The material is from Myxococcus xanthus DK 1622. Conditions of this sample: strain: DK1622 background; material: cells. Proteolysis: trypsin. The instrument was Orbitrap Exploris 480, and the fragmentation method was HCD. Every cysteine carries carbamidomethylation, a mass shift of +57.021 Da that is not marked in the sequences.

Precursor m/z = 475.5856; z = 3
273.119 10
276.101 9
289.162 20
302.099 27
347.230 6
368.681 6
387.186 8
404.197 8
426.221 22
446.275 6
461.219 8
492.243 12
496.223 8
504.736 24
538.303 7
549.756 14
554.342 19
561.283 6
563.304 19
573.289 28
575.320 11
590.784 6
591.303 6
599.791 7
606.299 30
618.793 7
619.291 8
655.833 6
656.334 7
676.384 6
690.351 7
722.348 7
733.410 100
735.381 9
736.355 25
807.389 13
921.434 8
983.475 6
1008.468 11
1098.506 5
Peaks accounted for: 446.275 [y4]; 599.791 [y10^2+]; 656.334 [y11^2+]; 590.784 [y10-H2O^2+]
Assignment: ILEDEELHGTIR (probable, 90%)
Mods: none
Elemental formula: C61H101N17O22
Monoisotopic mass: 1423.7307 Da
Intensity explained: 5%
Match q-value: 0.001
Protein's organism: Myxococcus xanthus
Neutral mass: 1423.735 Da
Residues the ladder does not order: E3-H8, G9-R12
Probable co-eluting peptide: DADLSNAYFHGGR (3+, m/z 474.88): 289.162 [y3]; 302.099 [b3]; 426.221 [y4]; 573.289 [y5]; 736.355 [y6]; 807.389 [y7]; 921.434 [y8]; 1008.468 [y9]